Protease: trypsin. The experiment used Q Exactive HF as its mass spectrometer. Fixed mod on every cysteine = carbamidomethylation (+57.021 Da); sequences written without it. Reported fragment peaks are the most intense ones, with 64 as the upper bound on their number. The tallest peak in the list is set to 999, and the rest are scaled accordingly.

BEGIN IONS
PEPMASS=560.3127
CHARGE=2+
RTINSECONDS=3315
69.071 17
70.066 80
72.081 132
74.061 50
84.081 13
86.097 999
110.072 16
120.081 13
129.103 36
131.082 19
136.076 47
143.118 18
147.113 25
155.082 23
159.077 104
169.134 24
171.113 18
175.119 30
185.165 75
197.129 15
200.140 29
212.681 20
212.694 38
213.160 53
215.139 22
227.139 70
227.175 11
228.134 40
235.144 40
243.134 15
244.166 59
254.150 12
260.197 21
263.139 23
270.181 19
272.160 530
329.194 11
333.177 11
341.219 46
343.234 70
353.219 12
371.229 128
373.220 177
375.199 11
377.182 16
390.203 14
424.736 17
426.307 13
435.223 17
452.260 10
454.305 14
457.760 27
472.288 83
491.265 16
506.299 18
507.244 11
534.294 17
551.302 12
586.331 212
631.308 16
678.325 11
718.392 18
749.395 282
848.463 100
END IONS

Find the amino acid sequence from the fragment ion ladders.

Precursor m/z = 560.3127, charge = 2+, neutral mass = 1118.611 Da.

In the y series, reading runs from the C-terminus and begins at water plus a proton (19.018):
y1 175.119: +156.101 = R
y3 373.220: +198.101 = a mass that would fit P + T
y4 472.288: +99.068 = V
y5 586.331: +114.043 = N
y6 749.395: +163.064 = Y
Intact peptide (MH+) less the final y ion: 370.22 = a gap (residues unknown)

b ladder, read from the N-terminal end, beginning with a proton (1.007):
b2 159.077: +158.070 = a mass that would fit A + S, or G + T
b3 272.160: +113.083 = L/I
b4 371.229: +99.069 = V
b5 534.294: +163.065 = Y

From these steps alone: [158.070 Da]LVYNV[198.101 Da]R. I and L are not distinguished.

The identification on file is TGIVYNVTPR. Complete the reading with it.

The gap of 158.070 is TG, calculated 158.069.
The gap of 198.101 is TP, calculated 198.100.
Whole peptide: calculated 1118.608 Da, measured 1118.611.

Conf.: very high
Annotation:
86.097,immonium L/I
272.160,b3
749.395,y6
586.331,y5
373.220,y3
72.081,immonium V
371.229,b4
159.077,b2
472.288,y4
70.066,immonium P
185.165,internal-IV-CO
343.234,a4
244.166,a3
213.160,internal-IV
74.061,a1
136.076,immonium Y
235.144,internal-VY-CO
175.119,y1
263.139,internal-VY
131.082,a2
270.181,internal-GIV
143.118,internal-GI-CO
171.113,internal-GI
506.299,a5
424.736,y7++
534.294,b5
377.182,internal-VYN
631.308,b6-NH3
353.219,b4-H2O
254.150,b3-H2O
551.302,precursor-H2O++
375.199,y6++